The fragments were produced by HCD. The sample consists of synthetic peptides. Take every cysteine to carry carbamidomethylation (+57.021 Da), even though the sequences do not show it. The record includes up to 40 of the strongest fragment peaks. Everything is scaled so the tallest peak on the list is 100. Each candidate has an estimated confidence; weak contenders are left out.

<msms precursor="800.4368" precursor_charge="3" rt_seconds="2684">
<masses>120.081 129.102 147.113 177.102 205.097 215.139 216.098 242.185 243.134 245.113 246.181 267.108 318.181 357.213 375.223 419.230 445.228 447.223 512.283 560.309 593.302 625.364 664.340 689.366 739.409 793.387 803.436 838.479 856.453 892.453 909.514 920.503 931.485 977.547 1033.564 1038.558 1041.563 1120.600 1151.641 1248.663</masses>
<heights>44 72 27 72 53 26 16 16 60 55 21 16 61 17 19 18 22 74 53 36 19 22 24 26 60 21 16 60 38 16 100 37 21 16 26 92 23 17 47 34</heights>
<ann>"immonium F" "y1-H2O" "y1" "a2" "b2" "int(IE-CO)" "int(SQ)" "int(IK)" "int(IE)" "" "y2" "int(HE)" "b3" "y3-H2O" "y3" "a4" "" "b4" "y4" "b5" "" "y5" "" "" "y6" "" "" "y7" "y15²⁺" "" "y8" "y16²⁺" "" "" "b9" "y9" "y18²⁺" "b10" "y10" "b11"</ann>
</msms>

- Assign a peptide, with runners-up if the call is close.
  GFIEIKPTFSQLEAVNLHEVK (very strong)

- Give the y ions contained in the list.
  y1, y2, y3, y4, y5, y6, y7, y8, y9, y10, y15, y16 and y18.

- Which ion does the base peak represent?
  The peak at m/z 909.514 is y8: the last 8 residues (AVNLHEVK), charge 1+.

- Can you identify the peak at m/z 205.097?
  m/z 205.097 is due to b2, that is, the first 2 residues (GF), charge 1+.